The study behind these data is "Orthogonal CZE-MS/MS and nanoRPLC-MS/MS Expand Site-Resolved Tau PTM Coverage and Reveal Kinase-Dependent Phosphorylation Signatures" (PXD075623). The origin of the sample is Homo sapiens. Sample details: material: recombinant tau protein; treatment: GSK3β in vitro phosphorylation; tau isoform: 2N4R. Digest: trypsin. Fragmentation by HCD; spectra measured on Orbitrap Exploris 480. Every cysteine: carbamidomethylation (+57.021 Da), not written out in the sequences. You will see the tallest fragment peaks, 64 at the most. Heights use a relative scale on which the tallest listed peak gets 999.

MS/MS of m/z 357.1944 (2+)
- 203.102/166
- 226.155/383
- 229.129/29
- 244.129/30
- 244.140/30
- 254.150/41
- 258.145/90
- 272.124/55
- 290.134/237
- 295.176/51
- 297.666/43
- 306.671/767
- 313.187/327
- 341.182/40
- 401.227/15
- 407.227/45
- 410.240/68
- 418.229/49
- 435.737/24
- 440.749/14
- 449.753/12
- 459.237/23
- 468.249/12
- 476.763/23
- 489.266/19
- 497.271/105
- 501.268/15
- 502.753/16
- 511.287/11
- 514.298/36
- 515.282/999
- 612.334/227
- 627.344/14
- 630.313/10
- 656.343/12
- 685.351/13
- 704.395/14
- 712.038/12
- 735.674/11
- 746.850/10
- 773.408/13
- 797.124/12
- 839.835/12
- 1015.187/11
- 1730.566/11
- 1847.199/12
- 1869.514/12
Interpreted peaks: 418.229 y4, 515.282 y5, 258.145 y5++, 612.334 y6, 306.671 y6++, 226.155 y2-H2O, 313.187 y3-H2O, 497.271 y5-H2O, 297.666 y6-H2O++, 272.124 int. PSS
Matches:
- TPPSSPK [85%]
- something else [15%]
PTMs: none
Chemical formula: C31H52N8O11
Monoisotopic mass: 712.3756 Da
Mass error: -1.8 ppm
Explained intensity: 73%
Backbone bonds with an ion: 3 of 6